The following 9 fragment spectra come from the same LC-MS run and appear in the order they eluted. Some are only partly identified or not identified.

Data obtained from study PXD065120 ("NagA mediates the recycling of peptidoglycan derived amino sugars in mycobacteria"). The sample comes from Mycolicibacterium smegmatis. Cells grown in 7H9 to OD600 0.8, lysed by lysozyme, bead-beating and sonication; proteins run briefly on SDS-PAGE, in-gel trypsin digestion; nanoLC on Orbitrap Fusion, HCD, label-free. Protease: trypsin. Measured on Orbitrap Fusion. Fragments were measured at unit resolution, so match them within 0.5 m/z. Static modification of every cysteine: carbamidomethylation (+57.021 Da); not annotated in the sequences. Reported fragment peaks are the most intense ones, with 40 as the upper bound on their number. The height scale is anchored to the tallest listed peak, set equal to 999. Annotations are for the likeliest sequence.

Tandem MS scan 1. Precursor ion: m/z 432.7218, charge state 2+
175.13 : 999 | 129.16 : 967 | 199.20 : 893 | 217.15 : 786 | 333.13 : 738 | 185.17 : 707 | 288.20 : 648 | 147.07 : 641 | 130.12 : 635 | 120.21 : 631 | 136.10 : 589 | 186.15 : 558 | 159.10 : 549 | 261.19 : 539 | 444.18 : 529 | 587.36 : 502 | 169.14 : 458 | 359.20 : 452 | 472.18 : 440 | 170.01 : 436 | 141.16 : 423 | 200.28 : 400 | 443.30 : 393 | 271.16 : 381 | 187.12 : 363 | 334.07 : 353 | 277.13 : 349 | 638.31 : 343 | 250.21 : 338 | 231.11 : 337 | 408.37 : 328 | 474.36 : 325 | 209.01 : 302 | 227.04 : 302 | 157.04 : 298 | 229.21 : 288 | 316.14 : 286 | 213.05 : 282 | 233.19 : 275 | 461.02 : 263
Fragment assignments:
ion	m/z
y1	147.07
y3	461.02
b3-NH3 or y2-NH3	316.14
y2 or b3	333.13
F immonium	120.21
W immonium	159.10
Sequence: ANFAQWK
Confidence: probable, 85%
Modified residues: none | Molecular formula: C41H57N11O10 | Explained intensity: 16%

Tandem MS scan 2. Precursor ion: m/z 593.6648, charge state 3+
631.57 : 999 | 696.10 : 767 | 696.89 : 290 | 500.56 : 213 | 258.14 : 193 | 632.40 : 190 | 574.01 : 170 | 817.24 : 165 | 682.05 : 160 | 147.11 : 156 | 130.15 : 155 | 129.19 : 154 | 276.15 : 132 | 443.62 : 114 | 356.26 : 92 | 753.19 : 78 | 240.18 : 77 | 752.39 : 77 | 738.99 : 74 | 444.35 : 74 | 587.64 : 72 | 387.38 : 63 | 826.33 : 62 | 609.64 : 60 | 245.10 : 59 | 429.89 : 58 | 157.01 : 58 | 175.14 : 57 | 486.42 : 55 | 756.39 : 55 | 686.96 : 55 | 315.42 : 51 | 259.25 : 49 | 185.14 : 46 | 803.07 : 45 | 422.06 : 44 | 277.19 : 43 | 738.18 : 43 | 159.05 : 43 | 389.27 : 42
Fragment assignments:
ion	m/z
y1	147.11
y2	276.15
y3	389.27
b6^2+	387.38
b7^2+	443.62
b8^2+	500.56
b9^2+	574.01
b10^2+	631.57
b11^2+	696.10
b12^2+	752.39
b13^2+	817.24
y1-NH3	130.15
y2-H2O	258.14
b6-NH3	756.39
a1 or y1-H2O	129.19
Sequence: RRPYTVILFDEIEK
Confidence: confident, 99%
Modified residues: none | Molecular formula: C82H131N21O23 | Explained intensity: 64%

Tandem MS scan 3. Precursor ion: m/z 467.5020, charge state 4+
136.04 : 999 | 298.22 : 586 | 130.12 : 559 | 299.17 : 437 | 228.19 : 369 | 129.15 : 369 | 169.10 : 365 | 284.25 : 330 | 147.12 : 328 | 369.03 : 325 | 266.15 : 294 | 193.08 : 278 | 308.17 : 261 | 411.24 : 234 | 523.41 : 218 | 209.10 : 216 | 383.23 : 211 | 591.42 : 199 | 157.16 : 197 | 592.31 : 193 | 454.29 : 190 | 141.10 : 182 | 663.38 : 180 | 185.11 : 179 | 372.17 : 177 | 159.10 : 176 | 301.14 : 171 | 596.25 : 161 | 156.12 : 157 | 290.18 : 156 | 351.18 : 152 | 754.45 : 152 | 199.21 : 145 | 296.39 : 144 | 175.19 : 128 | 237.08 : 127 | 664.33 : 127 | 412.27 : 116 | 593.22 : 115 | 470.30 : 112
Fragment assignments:
ion	m/z
y1	147.12
y2	284.25
y3	383.23
y4	454.29
y5	591.42
y5^2+	296.39
y6	754.45
y9^2+	523.41
b2	228.19
b6	596.25
y1-H2O	129.15
y1-NH3	130.12
y2-H2O	266.15
Y immonium	136.04
Sequence: VQAPAELLAGYYHAVHK
Confidence: confident, 99%
Modified residues: none | Molecular formula: C87H131N23O23 | Explained intensity: 45%

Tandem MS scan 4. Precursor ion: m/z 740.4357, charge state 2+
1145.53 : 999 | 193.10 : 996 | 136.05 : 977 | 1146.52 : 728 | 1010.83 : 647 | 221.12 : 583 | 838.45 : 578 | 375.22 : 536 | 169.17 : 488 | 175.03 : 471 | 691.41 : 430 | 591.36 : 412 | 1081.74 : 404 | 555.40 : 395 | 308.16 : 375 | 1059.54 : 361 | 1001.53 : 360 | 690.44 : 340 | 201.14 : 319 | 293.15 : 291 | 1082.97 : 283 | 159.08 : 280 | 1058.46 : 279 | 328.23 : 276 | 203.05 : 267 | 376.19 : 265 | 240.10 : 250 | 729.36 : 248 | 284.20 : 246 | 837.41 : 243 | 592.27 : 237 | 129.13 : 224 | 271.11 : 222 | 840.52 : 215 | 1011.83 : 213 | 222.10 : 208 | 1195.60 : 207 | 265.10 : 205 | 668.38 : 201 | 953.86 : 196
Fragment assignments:
ion	m/z
y1	175.03
y5	555.40
y6	668.38
y8	840.52
y9	953.86
y10	1010.83
y11	1081.74
b3	271.11
y10 isotope	1011.83
Sequence: AAQQAGLTAIPAIVR
Confidence: probable, 90%
Modified residues: none | Molecular formula: C65H114N20O19 | Explained intensity: 19%

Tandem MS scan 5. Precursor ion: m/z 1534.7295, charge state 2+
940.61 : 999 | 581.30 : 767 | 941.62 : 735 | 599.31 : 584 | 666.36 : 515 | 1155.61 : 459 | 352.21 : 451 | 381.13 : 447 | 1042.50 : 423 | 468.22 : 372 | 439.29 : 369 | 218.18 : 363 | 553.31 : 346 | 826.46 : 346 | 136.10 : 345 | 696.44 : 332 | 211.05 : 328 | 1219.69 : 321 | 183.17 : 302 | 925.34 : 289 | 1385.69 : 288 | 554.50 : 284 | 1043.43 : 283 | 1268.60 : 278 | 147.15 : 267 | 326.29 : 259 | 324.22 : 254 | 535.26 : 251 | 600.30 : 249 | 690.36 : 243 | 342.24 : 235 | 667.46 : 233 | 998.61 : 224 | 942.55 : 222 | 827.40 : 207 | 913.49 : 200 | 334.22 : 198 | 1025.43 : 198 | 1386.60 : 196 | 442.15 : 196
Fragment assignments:
ion	m/z
y1	147.15
y2	218.18
y3	381.13
y4	468.22
y5	581.30
y6	696.44
y8	925.34
y12	1385.69
b3	352.21
b4	439.29
b5	553.31
b6	666.36
b7	826.46
b8	913.49
b9	1042.50
b10	1155.61
b11	1268.60
b3-H2O	334.22
b5-H2O	535.26
b9-NH3	1025.43
a3	324.22
Y immonium	136.10
b6 isotope	667.46
b7 isotope	827.40
b9 isotope	1043.43
y12 isotope	1386.60
Sequence: ITHSNLCSEILQVSTPSEFNDDLSYAK
Confidence: confident, 99%
Modified residues: only the fixed ones | Molecular formula: C132H206N34O48S | Explained intensity: 63%

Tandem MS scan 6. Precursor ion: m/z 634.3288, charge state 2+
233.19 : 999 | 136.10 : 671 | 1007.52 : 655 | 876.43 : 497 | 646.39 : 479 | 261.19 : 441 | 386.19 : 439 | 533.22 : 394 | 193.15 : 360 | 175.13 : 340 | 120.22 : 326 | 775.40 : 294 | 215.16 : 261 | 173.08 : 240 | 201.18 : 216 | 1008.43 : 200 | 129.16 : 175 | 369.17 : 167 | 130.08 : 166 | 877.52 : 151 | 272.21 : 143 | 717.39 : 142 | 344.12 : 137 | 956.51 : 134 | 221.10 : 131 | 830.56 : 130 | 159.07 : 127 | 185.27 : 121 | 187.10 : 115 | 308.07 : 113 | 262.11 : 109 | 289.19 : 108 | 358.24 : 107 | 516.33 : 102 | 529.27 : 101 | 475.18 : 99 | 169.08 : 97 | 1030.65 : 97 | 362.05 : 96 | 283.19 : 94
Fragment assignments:
ion	m/z
y1	175.13
y3	289.19
y4	386.19
y5	533.22
y6	646.39
y7	775.40
y8	876.43
y9	1007.52
b2	261.19
y2-NH3	215.16
y3-NH3	272.21
y4-NH3	369.17
y5-NH3	516.33
b4-H2O	475.18
b6-H2O	717.39
a2	233.19
y8 isotope	877.52
y9 isotope	1008.43
Sequence: FIMTEIFPGGR
Confidence: confident, 99%
Modified residues: none | Molecular formula: C59H90N14O15S | Explained intensity: 60%

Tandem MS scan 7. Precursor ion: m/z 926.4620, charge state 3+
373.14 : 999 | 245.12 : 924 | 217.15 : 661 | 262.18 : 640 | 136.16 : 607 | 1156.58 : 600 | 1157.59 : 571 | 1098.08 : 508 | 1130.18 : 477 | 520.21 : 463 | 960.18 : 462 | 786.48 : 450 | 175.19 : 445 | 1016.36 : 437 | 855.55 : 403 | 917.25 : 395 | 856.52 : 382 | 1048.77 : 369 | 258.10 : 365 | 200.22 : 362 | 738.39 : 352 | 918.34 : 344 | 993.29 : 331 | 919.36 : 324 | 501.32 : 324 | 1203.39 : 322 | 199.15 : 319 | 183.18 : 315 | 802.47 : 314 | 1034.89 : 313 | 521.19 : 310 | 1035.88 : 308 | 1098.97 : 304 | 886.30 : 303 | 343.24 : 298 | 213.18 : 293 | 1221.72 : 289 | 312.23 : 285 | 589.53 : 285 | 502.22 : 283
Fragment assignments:
ion	m/z
y1	175.19
y2	262.18
y22^2+	1203.39
y22^3+	802.47
b2	245.12
b3	373.14
b4	520.21
y3-H2O	343.24
a2	217.15
Y immonium	136.16
Sequence: DEQFYLFGLGHHISVDGLGM[+15.9949]ALVSR
Confidence: probable, 90%
Modified residues: oxidation on M20 | Molecular formula: C125H189N33O37S | Explained intensity: 34%

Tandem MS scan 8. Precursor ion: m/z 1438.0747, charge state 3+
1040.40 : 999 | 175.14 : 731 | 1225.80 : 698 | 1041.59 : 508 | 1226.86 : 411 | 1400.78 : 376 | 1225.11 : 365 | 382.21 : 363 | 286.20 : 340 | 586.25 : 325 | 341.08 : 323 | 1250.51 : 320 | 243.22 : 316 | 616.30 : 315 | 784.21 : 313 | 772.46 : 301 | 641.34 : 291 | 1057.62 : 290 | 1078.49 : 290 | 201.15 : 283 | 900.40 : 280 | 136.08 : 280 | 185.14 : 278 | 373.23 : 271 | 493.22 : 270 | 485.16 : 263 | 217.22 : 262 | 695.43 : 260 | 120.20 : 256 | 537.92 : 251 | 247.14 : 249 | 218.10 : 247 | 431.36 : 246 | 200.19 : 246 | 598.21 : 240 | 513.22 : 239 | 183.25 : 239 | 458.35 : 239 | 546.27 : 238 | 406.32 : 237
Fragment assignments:
ion	m/z
y1	175.14
y10	1040.40
y16^2+	784.21
b18^2+	1057.62
b21^2+	1225.11
a8	900.40
Y immonium	136.08
Sequence: RYHATGELLSDETIEELRGYDAILLGAIGDPSVPSGVLER
Confidence: possible, 60%

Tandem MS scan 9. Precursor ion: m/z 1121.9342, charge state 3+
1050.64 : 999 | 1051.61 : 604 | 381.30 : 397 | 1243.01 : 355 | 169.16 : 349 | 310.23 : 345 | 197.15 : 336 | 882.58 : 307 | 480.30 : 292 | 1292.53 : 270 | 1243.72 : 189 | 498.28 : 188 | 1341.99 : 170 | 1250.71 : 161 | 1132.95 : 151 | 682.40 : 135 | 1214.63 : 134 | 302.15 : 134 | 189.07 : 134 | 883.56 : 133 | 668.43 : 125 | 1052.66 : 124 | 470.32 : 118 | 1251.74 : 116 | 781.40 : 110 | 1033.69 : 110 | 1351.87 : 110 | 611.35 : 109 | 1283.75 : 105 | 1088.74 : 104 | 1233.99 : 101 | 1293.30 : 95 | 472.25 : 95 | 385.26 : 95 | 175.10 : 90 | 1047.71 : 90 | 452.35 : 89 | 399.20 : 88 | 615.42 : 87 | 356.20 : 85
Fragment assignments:
ion	m/z
y1	175.10
y7	615.42
y10	882.58
y12	1050.64
y14	1250.71
y15	1351.87
y24^2+	1132.95
y26^2+	1243.01
y27^2+	1292.53
y28^2+	1341.99
b2	189.07
b3	302.15
b4	399.20
b5	498.28
b6	611.35
b7	682.40
b8	781.40
y4-H2O	356.20
b5-H2O	480.30
y5-NH3 or a5	470.32
y10 isotope	883.56
y12 isotope	1051.61
y14 isotope	1251.74
Sequence: MGLPVLAVVGYAQSFADGVHTSIPAPGLGALGAAR
Confidence: probable, 90%
Modified residues: none | Molecular formula: C152H243N41O43S | Explained intensity: 63%